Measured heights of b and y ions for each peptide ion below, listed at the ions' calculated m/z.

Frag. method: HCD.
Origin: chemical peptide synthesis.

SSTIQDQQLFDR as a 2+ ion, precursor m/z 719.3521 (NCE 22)
175.071	35	b2
175.119	118	y1
276.119	278	b3
290.146	287	y2
389.203	345	b4
437.214	451	y3
517.262	147	b5
525.254	205	y8²⁺
550.298	284	y4
581.796	290	y9²⁺
632.320	416	y10²⁺
675.836	40	y11²⁺
678.357	226	y5
760.347	66	b7
806.416	218	y6
888.406	76	b8
921.442	665	y7
1001.490	116	b9
1049.501	999	y8
1148.558	42	b10
1162.585	135	y9
1263.585	60	b11
1263.633	60	y10

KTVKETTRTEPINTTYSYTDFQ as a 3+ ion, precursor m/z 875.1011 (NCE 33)
147.076	999	y1
230.150	30	b2
294.145	511	y2
329.218	45	b3
409.172	31	y3
457.313	33	b4
472.780	4	b8²⁺
510.219	31	y4
586.356	11	b5
587.825	60	b10²⁺
636.351	33	b11²⁺
673.283	8	y5
687.404	5	b6
692.893	79	b12²⁺
749.915	101	b13²⁺
800.439	82	b14²⁺
850.963	135	b15²⁺
932.494	122	b16²⁺
944.552	14	b8
976.010	108	b17²⁺
1057.542	51	b18²⁺
1108.066	27	b19²⁺
1165.579	118	b20²⁺
1174.643	54	b10
1239.113	24	b21²⁺
1384.779	10	b12

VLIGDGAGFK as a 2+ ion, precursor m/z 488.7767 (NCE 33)
147.113	158	y1
213.160	502	b2
240.134	22	y5²⁺
294.181	81	y2
351.203	147	y3
382.701	22	y8²⁺
422.240	73	y4
479.261	327	y5
594.288	241	y6
651.310	999	y7
764.394	981	y8
877.478	130	y9

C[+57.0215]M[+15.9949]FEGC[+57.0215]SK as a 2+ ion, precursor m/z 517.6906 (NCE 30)
147.113	108	y1
234.145	108	y2
308.073	266	b2
394.175	25	y3
437.675	48	y7²⁺
451.197	334	y4
455.142	51	b3
580.240	283	y5
584.184	23	b4
727.308	999	y6
874.343	61	y7

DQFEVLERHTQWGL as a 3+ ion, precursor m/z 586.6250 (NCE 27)
132.102	166	y1
189.123	142	y2
244.093	478	b2
375.203	110	y3
391.161	33	b3
503.261	26	y4
509.254	13	b8²⁺
513.759	20	y8²⁺
520.204	11	b4
570.301	68	y9²⁺
604.309	12	y5
619.836	130	y10²⁺
628.307	29	b10²⁺
684.357	281	y11²⁺
692.336	235	b11²⁺
741.368	23	y6
757.891	999	y12²⁺
785.376	42	b12²⁺
813.887	200	b13²⁺
897.469	19	y7
1017.500	10	b8
1026.512	21	y8
1139.596	18	y9